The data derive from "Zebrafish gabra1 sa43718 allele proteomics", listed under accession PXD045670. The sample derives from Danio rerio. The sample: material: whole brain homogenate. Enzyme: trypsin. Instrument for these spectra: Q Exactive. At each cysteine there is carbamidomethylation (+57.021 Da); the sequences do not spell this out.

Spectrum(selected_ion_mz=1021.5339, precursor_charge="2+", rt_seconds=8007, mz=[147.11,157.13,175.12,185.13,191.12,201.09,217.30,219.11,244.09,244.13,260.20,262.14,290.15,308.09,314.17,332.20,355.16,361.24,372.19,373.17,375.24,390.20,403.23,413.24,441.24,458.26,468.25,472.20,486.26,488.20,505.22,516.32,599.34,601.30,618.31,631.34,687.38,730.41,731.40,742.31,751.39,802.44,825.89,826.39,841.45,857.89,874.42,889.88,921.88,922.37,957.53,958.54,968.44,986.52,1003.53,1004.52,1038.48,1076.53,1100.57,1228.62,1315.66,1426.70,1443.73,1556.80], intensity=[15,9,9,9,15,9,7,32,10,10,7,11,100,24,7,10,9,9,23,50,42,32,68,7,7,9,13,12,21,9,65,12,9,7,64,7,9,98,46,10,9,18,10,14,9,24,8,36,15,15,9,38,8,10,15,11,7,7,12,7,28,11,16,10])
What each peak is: y1 at 147.11, y2 at 260.20, y3 at 361.24, y8 at 730.41, y10 at 986.52, y11 at 1100.57, y12 at 1228.62, y13 at 1315.66, y14 at 1443.73, y15 at 1556.80, b3 at 244.13, b4 at 373.17, b5 at 486.26, b6 at 599.34, y9-NH3 at 841.45, y14-NH3 at 1426.70, b4-H2O at 355.16, b5-H2O at 468.25, a5 at 458.26, int AEL at 314.17
Matches: {"TAAELLQSQNQQPGGSATLK": "very strong, 99%"}
Chemical formula: C85H144N26O32
Precursor mass error: +4.5 ppm
Intensity explained: 29%
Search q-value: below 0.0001
From protein: Septin (septin6, A0A8M2BKJ6)
Position in protein: 406-425
Protein's organism: Danio rerio
Observed mass: 2041.053 Da
Residues the ladder does not order: T1-A3, P13-A17